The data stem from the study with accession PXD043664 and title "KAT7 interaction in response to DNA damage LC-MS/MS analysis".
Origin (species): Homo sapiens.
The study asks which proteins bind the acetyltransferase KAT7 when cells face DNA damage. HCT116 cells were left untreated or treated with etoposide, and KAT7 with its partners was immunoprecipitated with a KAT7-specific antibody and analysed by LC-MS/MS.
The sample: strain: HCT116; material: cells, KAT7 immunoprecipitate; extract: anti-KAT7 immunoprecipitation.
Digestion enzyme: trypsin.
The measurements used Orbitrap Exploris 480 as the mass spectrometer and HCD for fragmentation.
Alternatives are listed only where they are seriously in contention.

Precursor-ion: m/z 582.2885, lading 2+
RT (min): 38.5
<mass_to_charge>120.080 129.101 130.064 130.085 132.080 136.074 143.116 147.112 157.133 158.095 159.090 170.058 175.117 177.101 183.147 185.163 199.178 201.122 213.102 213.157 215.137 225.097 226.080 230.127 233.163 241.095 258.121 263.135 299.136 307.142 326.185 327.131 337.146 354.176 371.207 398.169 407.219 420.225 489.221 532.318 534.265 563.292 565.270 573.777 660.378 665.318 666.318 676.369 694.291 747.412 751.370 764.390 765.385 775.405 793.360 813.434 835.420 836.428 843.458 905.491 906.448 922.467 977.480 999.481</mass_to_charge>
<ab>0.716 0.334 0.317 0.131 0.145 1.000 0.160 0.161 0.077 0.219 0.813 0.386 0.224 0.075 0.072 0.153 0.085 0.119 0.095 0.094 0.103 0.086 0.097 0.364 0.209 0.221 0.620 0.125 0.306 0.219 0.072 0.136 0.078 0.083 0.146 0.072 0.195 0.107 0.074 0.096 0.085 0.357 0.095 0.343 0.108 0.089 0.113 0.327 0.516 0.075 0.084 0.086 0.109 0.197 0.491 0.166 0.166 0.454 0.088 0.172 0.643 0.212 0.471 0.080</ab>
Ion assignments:
129.101,y1-H2O
130.085,y1-NH3
147.112,y1
159.090,immonium W
230.127,a2
258.121,b2
307.142,y2
371.207,b3
420.225,y3
534.265,y4
573.777,prec-NH3++
694.291,y5
793.360,y6
906.448,y7
977.480,y8
Sequence: WALVC(cam)NLC(cam)K
Confidence: firm, 99%
Lower-ranked matches: none found
Mods: carbamidomethylation on C5 and carbamidomethylation on C8
Formula: C51H82N14O13S2
Monoisotopic mass: 1162.5627 Da
Precursor mass error: -0.2 ppm
Intensity explained: 38%
Cleavages seen: 8 of 8
Protein match: Protein Jade-3 (JADE3, Q92613)
Observed mass: 1162.562 Da